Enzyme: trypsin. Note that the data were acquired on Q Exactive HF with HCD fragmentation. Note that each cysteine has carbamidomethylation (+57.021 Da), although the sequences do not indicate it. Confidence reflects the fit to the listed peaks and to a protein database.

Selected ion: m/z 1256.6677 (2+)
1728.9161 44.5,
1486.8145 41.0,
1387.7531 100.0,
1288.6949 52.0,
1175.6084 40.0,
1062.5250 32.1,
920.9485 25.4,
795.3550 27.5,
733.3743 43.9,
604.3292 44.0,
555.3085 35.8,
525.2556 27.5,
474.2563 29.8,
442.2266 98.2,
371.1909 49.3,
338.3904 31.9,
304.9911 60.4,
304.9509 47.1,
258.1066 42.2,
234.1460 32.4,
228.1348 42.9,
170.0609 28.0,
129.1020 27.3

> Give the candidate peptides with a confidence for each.
ALQELTQNQVVLLDTLEQEISK
Posterior probability: 0.99
Lower-ranked matches: none in contention

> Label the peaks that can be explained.
y1-18 (129.1020); QV internal (228.1348); y2 (234.1460); QE internal (258.1066); LQE internal (371.1909); b4 (442.2266); b5 (555.3085); y5 (604.3292); y6 (733.3743); y9 (1062.5250); y10 (1175.6084); y11 (1288.6949); y12 (1387.7531); y13 (1486.8145); y15 (1728.9161)